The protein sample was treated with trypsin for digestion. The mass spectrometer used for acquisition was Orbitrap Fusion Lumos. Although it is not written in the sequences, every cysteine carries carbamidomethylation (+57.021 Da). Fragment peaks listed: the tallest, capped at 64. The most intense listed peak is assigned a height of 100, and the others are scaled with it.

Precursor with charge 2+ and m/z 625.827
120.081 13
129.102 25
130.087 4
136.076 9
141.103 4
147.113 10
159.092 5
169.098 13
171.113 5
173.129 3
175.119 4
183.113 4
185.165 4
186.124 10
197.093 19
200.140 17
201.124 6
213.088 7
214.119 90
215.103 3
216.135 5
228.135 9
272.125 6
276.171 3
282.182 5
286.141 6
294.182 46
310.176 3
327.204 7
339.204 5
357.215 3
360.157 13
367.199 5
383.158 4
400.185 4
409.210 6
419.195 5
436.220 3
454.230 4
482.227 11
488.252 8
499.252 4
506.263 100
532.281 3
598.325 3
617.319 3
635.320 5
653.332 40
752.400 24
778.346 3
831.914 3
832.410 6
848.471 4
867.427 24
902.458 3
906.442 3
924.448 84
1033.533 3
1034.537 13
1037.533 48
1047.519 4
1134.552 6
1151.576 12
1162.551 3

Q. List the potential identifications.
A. VNLGDVFPDFK (high)

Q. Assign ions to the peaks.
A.
147.113	y1
294.182	y2
409.210	y3
506.263	y4
653.332	y5
752.400	y6
867.427	y7
924.448	y8
1037.533	y9
1151.576	y10
214.119	b2
327.204	b3
499.252	b5
598.325	b6
129.102	y1-H2O
130.087	y1-NH3
276.171	y2-H2O
488.252	y4-H2O
635.320	y5-H2O
906.442	y8-H2O
1134.552	y10-NH3
197.093	b2-NH3
310.176	b3-NH3
367.199	b4-NH3
482.227	b5-NH3
186.124	a2
617.319	p-NH3 2+
171.113	int LG
200.140	int NL-CO
213.088	int PD
215.103	int DV
228.135	int NL
272.125	int GDV
286.141	int LGD
360.157	int FPD
400.185	int NLGD
419.195	int GDVF
120.081	F immonium

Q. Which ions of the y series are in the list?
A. y1, y2, y3, y4, y5, y6, y7, y8, y9 and y10.

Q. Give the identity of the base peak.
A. m/z 506.263: y4, the last 4 residues (PDFK), charge 1+.